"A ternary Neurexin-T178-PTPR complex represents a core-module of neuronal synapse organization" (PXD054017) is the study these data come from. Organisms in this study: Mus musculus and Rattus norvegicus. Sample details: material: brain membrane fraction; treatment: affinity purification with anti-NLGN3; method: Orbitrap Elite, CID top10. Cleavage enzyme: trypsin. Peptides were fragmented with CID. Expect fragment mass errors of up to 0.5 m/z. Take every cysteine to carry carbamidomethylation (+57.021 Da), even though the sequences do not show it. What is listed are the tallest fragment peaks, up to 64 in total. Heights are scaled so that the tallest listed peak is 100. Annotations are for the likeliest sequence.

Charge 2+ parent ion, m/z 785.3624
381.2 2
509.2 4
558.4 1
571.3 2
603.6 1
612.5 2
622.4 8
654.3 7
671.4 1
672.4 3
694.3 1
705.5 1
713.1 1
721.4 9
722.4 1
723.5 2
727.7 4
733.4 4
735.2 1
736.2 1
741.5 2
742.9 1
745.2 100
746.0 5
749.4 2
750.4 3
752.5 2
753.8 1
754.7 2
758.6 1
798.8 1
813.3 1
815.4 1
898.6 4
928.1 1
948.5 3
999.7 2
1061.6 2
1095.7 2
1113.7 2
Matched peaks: y4 (509.2) | y5 (622.4) | y7 (898.6) | b6 (672.4) | b8 (948.5) | b6-H2O (654.3)
Best match: [Formyl]-DNAQNTLYLQM[Oxidation]SK (0.80)